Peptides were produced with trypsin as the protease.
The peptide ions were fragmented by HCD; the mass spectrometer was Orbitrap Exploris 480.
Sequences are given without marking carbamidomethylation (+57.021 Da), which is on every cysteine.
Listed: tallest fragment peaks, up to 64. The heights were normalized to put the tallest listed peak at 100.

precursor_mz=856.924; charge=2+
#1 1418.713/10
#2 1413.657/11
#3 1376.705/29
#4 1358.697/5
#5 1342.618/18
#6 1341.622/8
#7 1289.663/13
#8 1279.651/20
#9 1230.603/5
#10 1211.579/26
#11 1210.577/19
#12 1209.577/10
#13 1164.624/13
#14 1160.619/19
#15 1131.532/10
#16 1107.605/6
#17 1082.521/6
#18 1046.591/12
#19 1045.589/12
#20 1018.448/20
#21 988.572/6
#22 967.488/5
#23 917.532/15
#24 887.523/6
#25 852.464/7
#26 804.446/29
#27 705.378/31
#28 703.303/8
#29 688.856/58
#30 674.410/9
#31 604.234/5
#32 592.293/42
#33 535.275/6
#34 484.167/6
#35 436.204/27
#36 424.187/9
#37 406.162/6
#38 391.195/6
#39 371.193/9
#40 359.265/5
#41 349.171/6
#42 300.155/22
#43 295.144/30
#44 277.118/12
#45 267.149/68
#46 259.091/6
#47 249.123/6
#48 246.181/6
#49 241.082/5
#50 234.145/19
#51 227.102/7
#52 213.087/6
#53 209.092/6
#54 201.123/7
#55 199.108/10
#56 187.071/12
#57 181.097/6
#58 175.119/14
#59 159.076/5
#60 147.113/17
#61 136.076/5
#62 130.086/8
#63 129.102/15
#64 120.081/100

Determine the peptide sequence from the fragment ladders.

Taking the precursor at m/z 856.924 with its charge of 2+, we get a neutral mass of 1711.833 Da.

Here is the y series, read from the C-terminus and starting from water plus a proton (19.018):
y1 147.113: +128.095 = K
y2 234.145: +87.032 = S
y3 349.171: +115.026 = D
y4 436.204: +87.033 = S
y5 535.275: +99.071 = V
y6 592.293: +57.018 = G
y7 705.378: +113.085 = L/I
y8 804.446: +99.068 = V
y9 917.532: +113.086 = L/I
y10 988.572: +71.040 = A
y11 1045.589: +57.017 = G
y12 1160.619: +115.030 = maybe D
y13 1289.663: +129.044 = E
y14 1418.713: +129.050 = E
Gap between the last y ion and the whole peptide (MH+): 294.13 = maybe F + F

Here is the b series, read from the N-terminus and starting from a proton (1.007):
b2 295.144: +294.137 = maybe F + F
b3 424.187: +129.043 = E

From these steps alone: {294.137}EE{115.030}GALVLGVSDSK. Any L could be I.

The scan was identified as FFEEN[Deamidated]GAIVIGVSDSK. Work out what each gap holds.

294.137: FF, 294.137 by calculation
115.030: N[Deamidated], 115.027 by calculation
Its calculated mass is 1711.830 Da, and the precursor gives 1711.833.

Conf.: 99%
Fragment assignments:
  120.08 F immonium
  267.15 a2
  592.29 y6
  705.38 y7
  295.14 b2
  804.45 y8
  436.20 y4
  234.15 y2
  1160.62 y12
  147.11 y1
  917.53 y9
  129.10 y1-H2O
  1289.66 y13
  277.12 internal-FE
  1045.59 y11
  1046.59 y11 isotope
  1418.71 y14
  424.19 b3
  130.09 y1-NH3
  249.12 internal-FE-CO
  259.09 internal-EE
  406.16 internal-FEE
  535.28 y5
  349.17 y3
  988.57 y10
  241.08 internal-EE-H2O